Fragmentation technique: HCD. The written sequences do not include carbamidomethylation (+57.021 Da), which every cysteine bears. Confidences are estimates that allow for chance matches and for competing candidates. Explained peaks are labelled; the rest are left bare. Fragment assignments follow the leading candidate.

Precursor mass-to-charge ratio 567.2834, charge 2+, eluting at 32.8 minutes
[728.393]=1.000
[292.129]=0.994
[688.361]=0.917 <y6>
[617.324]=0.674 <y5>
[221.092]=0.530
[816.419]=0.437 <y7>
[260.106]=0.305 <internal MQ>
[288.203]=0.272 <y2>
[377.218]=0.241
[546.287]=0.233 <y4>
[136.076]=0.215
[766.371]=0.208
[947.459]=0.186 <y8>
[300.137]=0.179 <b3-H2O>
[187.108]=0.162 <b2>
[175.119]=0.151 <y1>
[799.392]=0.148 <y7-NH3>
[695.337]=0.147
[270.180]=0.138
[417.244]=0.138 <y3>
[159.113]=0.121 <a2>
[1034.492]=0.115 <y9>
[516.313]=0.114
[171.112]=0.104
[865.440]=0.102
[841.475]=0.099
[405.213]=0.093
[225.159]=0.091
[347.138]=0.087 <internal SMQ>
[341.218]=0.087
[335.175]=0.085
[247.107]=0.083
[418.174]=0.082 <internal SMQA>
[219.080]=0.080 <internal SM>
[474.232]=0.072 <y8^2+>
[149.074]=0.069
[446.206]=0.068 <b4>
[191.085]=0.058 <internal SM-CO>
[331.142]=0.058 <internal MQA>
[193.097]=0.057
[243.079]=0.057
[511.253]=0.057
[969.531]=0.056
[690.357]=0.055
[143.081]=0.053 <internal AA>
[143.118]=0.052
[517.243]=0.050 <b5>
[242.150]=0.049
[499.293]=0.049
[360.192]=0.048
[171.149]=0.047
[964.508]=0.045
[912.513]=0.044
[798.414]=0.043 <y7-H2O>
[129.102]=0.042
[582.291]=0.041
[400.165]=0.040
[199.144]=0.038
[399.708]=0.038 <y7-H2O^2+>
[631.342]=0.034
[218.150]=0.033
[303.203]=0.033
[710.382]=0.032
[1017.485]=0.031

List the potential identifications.
VSMQAAEEIR (confidence 99%)

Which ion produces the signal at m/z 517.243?
The ion observed at m/z 517.243 is b5. It represents the first 5 residues (VSMQA), charge 1+.

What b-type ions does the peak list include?
b2, b4 and b5.

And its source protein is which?
IQ domain-containing protein N (IQCN, Q9H0B3), residues 917 to 926.